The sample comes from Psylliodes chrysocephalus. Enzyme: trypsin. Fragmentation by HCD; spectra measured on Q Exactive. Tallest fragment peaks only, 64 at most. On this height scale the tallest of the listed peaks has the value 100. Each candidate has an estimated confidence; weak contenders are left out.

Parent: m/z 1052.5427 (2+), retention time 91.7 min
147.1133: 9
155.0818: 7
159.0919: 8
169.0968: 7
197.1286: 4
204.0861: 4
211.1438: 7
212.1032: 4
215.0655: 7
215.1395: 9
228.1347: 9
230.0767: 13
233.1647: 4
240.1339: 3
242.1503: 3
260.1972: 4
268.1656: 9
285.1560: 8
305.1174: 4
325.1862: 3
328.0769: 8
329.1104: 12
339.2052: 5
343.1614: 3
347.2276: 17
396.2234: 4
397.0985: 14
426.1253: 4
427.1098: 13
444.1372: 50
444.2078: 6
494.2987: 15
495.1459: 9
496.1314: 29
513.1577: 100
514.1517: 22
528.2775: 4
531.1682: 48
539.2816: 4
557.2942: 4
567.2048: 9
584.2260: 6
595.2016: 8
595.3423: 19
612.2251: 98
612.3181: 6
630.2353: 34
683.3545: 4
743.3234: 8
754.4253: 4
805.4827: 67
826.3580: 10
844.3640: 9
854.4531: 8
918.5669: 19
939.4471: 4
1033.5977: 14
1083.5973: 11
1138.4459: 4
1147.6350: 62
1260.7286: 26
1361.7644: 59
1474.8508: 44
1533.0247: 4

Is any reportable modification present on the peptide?
Yes; acetylation on the N-terminus.

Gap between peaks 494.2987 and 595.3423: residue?
A difference of 101.0436 is observed; it matches threonine (T), residue mass 101.0477.

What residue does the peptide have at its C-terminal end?
K = lysine.

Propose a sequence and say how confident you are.
[Acetyl]-GDNDSVITINDLPLTFSIK
Certainty: very high, 99%
Competing matches: none

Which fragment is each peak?
y1 at 147.1133, internal IT-H2O at 197.1286, internal LP at 211.1438, b2 at 215.0655, internal IT at 215.1395, internal IN at 228.1347, internal DN at 230.0767, y2 at 260.1972, b3 at 329.1104, internal IND at 343.1614, y3 at 347.2276, b4-H2O at 426.1253, b4-NH3 at 427.1098, b4 at 444.1372, internal TIND at 444.2078, y4 at 494.2987, b5-H2O at 513.1577, b5-NH3 at 514.1517, b5 at 531.1682, y5 at 595.3423, b6-H2O at 612.2251, b6 at 630.2353, b7 at 743.3234, y7 at 805.4827, b8-H2O at 826.3580, b8 at 844.3640, y8 at 918.5669, b9-H2O at 939.4471, y9 at 1033.5977, y10 at 1147.6350, y11 at 1260.7286, y12 at 1361.7644, y13 at 1474.8508

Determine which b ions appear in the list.
b2, b3, b4, b5, b6, b7 and b8.

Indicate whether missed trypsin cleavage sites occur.
None.

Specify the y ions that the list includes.
y1, y2, y3, y4, y5, y7, y8, y9, y10, y11, y12 and y13.